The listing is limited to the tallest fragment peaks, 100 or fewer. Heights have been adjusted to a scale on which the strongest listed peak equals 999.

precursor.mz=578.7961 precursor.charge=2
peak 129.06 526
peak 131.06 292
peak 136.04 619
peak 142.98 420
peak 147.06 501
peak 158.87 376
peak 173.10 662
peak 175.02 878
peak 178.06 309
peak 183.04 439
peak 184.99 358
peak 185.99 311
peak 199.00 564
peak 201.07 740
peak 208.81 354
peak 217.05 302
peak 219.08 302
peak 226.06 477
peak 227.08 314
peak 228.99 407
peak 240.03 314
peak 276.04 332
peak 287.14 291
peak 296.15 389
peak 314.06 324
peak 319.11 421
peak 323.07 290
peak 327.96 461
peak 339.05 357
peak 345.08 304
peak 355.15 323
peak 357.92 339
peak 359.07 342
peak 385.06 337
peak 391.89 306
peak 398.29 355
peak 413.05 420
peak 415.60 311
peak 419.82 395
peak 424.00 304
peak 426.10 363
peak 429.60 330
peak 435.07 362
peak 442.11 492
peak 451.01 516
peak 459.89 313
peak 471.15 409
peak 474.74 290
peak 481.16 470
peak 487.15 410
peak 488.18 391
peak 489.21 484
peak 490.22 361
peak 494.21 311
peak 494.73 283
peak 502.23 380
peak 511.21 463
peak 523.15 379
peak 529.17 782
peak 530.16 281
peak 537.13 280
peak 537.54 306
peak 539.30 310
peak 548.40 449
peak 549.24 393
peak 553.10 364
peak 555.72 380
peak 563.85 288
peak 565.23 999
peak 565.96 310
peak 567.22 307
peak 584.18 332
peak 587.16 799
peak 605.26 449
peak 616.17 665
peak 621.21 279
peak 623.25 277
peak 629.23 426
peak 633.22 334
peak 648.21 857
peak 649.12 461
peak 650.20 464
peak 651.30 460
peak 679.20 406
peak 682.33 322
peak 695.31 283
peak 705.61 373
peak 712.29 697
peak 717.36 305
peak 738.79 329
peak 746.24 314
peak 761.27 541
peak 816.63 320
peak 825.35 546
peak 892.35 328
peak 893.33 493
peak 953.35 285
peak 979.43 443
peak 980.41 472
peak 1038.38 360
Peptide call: ISMLM[+15.9949]GAVYR, 0.90
Modified residues: oxidation on M5
Calculated mass: 1155.5780 Da
Backbone bonds with an ion: 5 of 9
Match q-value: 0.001
Organism: Trichodesmium erythraeum
Precursor neutral mass: 1155.578 Da
Order not shown by the fragments: I1-S2, G6-Y9
Marked peaks: immonium Y at 136.04; a2 at 173.10; y1 at 175.02; b2-H2O at 183.04; b2 at 201.07; b3-H2O at 314.06; y5 at 565.23; a6 at 621.21; y6-NH3 at 695.31; y6 at 712.29; y7 at 825.35

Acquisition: The sample was taken from Trichodesmium erythraeum IMS101. The peptides come from proteins digested with trypsin. Measurements were performed with Orbitrap Fusion as the instrument. MS2 resolution: low (0.5 m/z tolerance).